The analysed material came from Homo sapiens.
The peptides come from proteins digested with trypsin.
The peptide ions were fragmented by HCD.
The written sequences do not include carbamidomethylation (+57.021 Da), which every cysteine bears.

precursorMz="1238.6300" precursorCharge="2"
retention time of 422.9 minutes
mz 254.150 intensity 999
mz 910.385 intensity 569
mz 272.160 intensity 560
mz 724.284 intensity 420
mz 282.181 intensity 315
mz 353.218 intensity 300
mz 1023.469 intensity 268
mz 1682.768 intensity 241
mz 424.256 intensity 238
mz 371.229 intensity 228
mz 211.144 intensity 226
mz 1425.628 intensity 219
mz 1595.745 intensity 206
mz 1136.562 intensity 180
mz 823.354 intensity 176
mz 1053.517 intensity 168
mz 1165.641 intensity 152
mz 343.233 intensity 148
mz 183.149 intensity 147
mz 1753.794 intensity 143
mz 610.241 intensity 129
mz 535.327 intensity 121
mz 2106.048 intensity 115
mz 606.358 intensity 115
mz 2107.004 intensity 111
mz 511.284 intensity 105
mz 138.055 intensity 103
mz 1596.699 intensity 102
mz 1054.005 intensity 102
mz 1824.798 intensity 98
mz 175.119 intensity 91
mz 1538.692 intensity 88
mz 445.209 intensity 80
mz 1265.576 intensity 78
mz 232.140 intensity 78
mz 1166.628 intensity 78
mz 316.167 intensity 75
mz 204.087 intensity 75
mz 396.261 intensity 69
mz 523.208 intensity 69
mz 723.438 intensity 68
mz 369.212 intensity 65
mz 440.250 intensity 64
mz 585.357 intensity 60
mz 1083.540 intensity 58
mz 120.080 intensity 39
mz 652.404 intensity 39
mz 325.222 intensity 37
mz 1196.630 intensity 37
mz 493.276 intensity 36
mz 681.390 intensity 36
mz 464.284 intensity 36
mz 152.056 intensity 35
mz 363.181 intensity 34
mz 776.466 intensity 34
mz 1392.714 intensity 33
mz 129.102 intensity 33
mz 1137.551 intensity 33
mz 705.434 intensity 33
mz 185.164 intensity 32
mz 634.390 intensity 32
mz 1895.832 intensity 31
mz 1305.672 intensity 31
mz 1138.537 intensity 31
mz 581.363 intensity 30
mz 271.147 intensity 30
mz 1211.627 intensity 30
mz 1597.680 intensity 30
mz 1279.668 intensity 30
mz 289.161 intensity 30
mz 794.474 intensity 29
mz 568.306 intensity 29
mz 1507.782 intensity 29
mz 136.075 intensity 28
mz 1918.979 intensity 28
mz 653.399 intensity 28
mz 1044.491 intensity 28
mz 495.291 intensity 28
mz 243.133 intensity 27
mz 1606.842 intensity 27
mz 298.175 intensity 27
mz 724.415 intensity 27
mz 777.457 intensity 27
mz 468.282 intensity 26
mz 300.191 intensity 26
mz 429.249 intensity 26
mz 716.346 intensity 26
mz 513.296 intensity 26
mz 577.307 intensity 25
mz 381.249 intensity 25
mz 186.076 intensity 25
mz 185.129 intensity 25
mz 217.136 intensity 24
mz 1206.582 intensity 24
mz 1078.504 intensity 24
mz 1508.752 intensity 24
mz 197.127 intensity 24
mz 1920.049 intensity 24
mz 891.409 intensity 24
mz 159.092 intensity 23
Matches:
1. ASIVPLAAASGLCELLSVNSCMGR, 90%
Elemental formula: C103H178N30O34S3
Precursor error: +6.9 ppm
Explained intensity: 72%
Cleavages seen: 21 of 23
From protein: Maestro heat-like repeat-containing protein family member 7 (MROH7, Q68CQ1)
Location: 834-857
Taxon: Homo sapiens
Measured neutral mass: 2475.245 Da
Order not shown by the fragments: A1-I3
Ion assignments: 175.119 [y1]; 183.149 [int PL-CO]; 185.129 [int LA]; 197.127 [int VP]; 211.144 [int PL]; 232.140 [y2]; 243.133 [int EL]; 254.150 [b3-H2O]; 272.160 [b3]; 282.181 [int PLA]; 300.191 [int SIV]; 343.233 [a4]; 353.218 [b4-H2O]; 363.181 [y3]; 371.229 [b4]; 381.249 [int VPLA]; 424.256 [int PLAAA]; 468.282 [b5]; 511.284 [int PLAAAS]; 523.208 [y4]; 581.363 [b6]; 610.241 [y5]; 634.390 [b7-H2O]; 652.404 [b7]; 705.434 [b8-H2O]; 723.438 [b8]; 724.284 [y6]; 776.466 [b9-H2O]; 794.474 [b9]; 823.354 [y7]; 910.385 [y8]; 1023.469 [y9]; 1044.491 [y20-H2O++]; 1053.517 [y20++]; 1136.562 [y10]; 1211.627 [b13]; 1265.576 [y11]; 1425.628 [y12]; 1538.692 [y13]; 1595.745 [y14]; 1682.768 [y15]; 1753.794 [y16]; 2106.048 [y20]